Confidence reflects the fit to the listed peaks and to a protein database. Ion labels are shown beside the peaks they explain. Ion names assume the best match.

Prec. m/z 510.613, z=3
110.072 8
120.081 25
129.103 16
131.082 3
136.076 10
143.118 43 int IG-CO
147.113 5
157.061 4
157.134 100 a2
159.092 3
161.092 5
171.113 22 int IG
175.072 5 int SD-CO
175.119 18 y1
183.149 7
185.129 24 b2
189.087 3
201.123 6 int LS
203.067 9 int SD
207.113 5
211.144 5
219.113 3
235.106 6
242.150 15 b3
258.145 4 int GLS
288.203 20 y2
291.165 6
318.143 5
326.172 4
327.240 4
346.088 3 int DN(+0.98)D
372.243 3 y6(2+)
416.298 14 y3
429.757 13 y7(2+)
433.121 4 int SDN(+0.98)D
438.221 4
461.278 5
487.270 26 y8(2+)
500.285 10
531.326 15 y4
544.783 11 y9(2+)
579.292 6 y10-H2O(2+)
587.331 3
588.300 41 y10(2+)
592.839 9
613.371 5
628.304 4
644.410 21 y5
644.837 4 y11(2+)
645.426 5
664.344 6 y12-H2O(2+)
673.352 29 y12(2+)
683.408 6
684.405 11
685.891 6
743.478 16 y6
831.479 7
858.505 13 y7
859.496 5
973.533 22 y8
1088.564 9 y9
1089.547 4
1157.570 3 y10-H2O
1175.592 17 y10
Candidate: AIGLSDN(+0.98)DVLDKLR (secure)
Mods: deamidation on N7; Chemical formula: C65H112N18O24; Explained intensity: 72%; Bond coverage: 12 of 13; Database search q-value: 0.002; Neutral mass: 1528.817 Da

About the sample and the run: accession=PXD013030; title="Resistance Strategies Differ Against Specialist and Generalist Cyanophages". Conditions of this sample: organism: Synechococcus; treatment: cyanophage infection. The peptides come from proteins digested with trypsin. Acquisition: HCD on Q Exactive.